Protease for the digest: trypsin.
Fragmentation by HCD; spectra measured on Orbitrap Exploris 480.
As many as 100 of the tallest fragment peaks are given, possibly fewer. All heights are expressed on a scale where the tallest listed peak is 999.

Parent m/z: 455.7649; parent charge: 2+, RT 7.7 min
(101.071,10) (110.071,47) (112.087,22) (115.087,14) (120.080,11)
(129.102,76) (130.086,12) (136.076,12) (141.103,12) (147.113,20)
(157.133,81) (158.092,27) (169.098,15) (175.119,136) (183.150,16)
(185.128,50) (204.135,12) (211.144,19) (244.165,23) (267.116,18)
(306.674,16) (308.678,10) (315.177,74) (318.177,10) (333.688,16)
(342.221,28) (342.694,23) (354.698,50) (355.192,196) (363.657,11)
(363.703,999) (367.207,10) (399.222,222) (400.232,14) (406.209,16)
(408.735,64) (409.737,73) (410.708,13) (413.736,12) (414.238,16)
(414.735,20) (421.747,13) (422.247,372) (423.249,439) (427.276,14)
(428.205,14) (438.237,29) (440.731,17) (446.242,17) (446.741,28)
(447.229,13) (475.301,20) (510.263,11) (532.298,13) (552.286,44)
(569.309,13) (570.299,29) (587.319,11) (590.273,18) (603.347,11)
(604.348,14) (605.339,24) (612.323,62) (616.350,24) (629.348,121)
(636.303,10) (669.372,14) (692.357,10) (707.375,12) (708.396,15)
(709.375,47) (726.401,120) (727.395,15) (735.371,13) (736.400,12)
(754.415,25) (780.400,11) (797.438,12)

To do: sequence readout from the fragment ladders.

With m/z 455.7649 and charge 2+, the precursor has a neutral mass of 909.515 Da.

y series read C-terminus first; origin at water plus a proton (19.018):
y1 175.119: +156.101 = R
y(n) 532.298: +357.179 = an unresolved gap
y(n) 629.348: +97.050 = P
y(n) 726.401: +97.053 = P
y(n) 797.438: +71.037 = A
From the final y ion to the full peptide (MH+): 113.08 = L/I

Combined: LAPP[gap 357.179]R. These steps give only the mass of each gap. Read L as L or I.

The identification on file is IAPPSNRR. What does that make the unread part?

357.179: SNR, 357.176 by calculation
The whole peptide comes to 909.514 Da, against 909.515 measured.

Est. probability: 99%
Explained peaks:
112.087,imm(R-NH3)
141.103,internal AP-CO
157.133,a_2
158.092,y_1-NH3
169.098,internal AP
175.119,y_1
185.128,b_2
315.177,y_5++
354.698,y_6-H2O++
355.192,y_6-NH3++
363.703,y_6++
399.222,y_7++
532.298,y_4
552.286,internal PPSNR
612.323,y_5-NH3
629.348,y_5
708.396,y_6-H2O
709.375,y_6-NH3
726.401,y_6
797.438,y_7